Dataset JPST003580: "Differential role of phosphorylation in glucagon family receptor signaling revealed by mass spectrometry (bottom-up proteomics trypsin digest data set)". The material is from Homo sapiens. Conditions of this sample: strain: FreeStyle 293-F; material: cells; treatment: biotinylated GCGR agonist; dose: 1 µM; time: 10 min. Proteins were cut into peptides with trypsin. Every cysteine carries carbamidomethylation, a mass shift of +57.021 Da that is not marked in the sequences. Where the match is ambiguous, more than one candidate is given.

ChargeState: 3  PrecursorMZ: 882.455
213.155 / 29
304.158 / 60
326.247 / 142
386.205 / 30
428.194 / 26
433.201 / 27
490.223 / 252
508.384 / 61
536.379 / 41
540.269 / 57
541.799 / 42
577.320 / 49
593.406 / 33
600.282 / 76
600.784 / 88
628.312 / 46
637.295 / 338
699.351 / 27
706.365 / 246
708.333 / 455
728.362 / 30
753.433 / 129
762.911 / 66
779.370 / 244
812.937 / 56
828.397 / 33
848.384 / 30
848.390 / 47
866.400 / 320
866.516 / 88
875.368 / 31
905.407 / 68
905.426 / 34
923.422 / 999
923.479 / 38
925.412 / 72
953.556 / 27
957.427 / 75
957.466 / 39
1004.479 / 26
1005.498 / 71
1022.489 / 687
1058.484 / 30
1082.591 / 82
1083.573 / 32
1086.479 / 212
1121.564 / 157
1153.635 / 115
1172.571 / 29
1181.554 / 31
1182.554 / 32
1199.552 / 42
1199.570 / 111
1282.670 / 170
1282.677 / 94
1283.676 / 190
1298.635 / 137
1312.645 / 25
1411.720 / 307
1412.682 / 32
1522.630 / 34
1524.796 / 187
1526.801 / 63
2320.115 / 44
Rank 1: VLLPLGCLSEAEELVVGSAAFGEER
Confidence: 99%
Chemical formula: C116H189N29O39S | Monoisotopic mass: 2644.3418 Da | Intensity explained: 72% | Backbone bonds with an ion: 20 of 24 | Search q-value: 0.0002 | Taxon: Homo sapiens | Neutral mass: 2644.343 Da | Residues whose order the peaks leave open: V1-L3, P4-L5, E24-R25
Interpreted peaks:
  304.158 y2 +ER
  433.201 y3 +E
  490.223 y4 +G
  637.295 y5 +F
  708.333 y6 +A
  779.370 y7 +A
  866.400 y8 +S
  923.422 y9 +G
  1022.489 y10 +V
  1121.564 y11 +V
  2320.115 y22
  326.247 b3 +VLL
  536.379 b5 +PL
  593.406 b6 +G
  753.433 b7 +C
  866.516 b8 +L
  953.556 b9 +S
  1082.591 b10 +E
  1153.635 b11 +A
  1282.670 b12 +E
  1411.720 b13 +E
  1524.796 b14 +L
  848.390 y8-H2O
  905.407 y9-H2O
  1004.479 y10-H2O
  508.384 a5
  428.194 internal PLGC
  628.312 internal PLGCLS
  1283.676 b12 isotope